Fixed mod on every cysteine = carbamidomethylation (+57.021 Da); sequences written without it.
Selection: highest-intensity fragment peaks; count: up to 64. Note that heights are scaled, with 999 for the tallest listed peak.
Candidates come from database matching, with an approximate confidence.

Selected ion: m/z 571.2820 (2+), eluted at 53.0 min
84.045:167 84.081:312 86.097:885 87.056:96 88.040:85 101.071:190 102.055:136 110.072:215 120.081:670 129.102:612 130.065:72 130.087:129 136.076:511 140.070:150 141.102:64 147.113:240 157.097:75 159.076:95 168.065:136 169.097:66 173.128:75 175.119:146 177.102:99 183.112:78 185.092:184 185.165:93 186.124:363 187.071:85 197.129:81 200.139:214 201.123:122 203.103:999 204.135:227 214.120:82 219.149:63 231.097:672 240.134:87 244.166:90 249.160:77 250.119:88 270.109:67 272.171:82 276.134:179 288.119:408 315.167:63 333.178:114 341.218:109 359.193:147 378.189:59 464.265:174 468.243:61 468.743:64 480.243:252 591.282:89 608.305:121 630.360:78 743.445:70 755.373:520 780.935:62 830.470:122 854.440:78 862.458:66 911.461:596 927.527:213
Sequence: TEGVFQFEGK (99%)
Calculated mass: 1140.5451 Da; Precursor error: +3.8 ppm; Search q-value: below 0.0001; Protein: Cytoplasmic aconitate hydratase (A0A7M7TAC9); Residues: 414-423
Peaks accounted for: {"84.045": "E-H2O immonium", "84.081": "K-NH3 immonium", "101.071": "Q immonium", "102.055": "E immonium", "120.081": "F immonium", "129.102": "y1-H2O+", "130.087": "y1-NH3+", "147.113": "y1+", "157.097": "internal GV", "159.076": "internal EG-CO", "186.124": "y2-H2O+", "187.071": "internal EG", "203.103": "a2+", "204.135": "y2+", "231.097": "b2+", "270.109": "b3-H2O+", "276.134": "internal FQ", "288.119": "b3+", "315.167": "y3-H2O+", "333.178": "y3+", "378.189": "y6++", "480.243": "y4+", "591.282": "y5-NH3+", "608.305": "y5+", "755.373": "y6+", "854.440": "y7+", "911.461": "y8+"}

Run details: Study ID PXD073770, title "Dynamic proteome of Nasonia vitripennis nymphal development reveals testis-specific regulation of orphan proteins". The sample comes from Nasonia vitripennis. The proteins underwent trypsin digestion. Data were collected on Q Exactive HF.